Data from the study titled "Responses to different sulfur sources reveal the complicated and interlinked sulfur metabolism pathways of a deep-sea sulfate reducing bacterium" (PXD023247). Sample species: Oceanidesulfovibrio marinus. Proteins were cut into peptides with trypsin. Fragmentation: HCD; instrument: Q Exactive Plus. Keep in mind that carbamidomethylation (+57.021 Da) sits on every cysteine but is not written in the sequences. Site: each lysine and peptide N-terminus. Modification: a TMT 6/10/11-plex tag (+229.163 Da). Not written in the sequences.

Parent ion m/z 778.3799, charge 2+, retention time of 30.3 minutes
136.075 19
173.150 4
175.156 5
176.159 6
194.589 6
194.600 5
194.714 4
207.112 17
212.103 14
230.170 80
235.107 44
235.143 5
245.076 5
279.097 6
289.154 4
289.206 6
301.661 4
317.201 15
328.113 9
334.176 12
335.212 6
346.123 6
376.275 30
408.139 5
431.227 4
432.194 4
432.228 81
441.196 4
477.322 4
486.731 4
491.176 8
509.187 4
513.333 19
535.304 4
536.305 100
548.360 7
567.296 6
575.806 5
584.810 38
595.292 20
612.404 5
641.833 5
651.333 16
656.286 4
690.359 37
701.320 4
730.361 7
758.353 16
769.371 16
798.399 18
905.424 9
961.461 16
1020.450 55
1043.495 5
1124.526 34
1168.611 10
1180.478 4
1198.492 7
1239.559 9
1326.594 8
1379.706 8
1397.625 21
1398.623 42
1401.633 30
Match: SDYYFDCK
Match probability: 0.99
Calculated mass: 1554.7430 Da
Precursor mass error: +1.4 ppm
Intensity explained: 56%
Backbone bonds with an ion: 7 of 7
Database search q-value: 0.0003
Taxon: Oceanidesulfovibrio marinus
Measured neutral mass: 1554.745 Da
Ion assignments: 536.305: y2+ | 432.228: b2+ | 230.170: cleaved tag | 1020.450: b6+ | 1124.526: y6+ | 376.275: y1+ | 595.292: b3+ | 136.075: imm. Y | 798.399: y4+ | 651.333: y3+ | 961.461: y5+ | 758.353: b4+ | 769.371: precursor-H2O++ | 317.201: b1+ | 905.424: b5+ | 1239.559: y7+ | 730.361: a4+ | 567.296: a3+ | 289.206: a1+ | 279.097: internal DY | 1180.478: b7+